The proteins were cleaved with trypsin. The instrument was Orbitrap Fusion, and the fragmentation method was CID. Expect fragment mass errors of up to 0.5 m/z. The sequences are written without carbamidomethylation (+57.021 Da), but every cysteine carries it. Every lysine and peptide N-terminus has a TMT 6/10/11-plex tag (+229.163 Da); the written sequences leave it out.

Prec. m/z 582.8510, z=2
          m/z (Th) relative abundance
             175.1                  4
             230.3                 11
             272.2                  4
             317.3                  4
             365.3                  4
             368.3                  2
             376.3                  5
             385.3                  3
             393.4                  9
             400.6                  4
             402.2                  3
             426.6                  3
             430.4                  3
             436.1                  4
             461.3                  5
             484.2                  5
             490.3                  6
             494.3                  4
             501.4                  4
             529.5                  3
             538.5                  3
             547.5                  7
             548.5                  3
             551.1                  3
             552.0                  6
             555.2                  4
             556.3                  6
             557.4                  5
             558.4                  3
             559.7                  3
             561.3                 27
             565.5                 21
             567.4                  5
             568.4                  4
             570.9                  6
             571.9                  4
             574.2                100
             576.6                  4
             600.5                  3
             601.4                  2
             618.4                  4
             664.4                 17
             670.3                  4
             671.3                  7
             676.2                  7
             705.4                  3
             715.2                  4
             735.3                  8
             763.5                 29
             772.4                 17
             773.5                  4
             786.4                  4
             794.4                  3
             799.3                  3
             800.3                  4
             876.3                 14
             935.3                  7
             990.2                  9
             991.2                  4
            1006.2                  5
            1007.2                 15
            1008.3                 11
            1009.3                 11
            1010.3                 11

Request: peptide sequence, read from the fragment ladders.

The precursor has m/z 582.8510 and charge 2+, which gives a neutral mass of 1163.687 Da.

The y-ion series, read from the C-terminus, with a start of 19.018 (water plus a proton):
y1 175.1: +156.1 = R
y3 402.2: +227.1 = a gap, perhaps A + R, or L/I + N, or Q + V
y4 501.4: +99.2 = V
y5 600.5: +99.1 = V
y6 671.3: +70.8 = A
y7 772.4: +101.1 = T
Gap from the last y ion to MH+: 392.3 = Y with the terminal +229.16

b fragments, read from the N-terminus, starting with one proton (1.007):
b1 393.4: +392.4 = Y with the terminal +229.16
b2 494.3: +100.9 = T
b3 565.5: +71.2 = A
b4 664.4: +98.9 = V
b5 763.5: +99.1 = V
b6 876.3: +112.8 = L/I
From the final b ion to the whole peptide (MH+ minus water): 270.4 = a gap, perhaps N + R

Between the cleavages of b 876.3 and y 175.1, by the precursor mass: 114.3 = N

Record: peptide YTAVVLNR, matched; mass 1163.687 Da, calculated. The steps do not tell L from I, so the letters chosen there are not shown by the ladders.

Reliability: very strong, 99%
Explained peaks:
y1: 175.1
y2-NH3: 272.2
a1: 365.3
y3-NH3: 385.3
b1: 393.4
y3: 402.2
b2: 494.3
y4: 501.4
b3: 565.5
p-H2O(2+): 574.2
y5: 600.5
b4: 664.4
y6: 671.3
b5: 763.5
y7: 772.4
y7+i: 773.5
b6: 876.3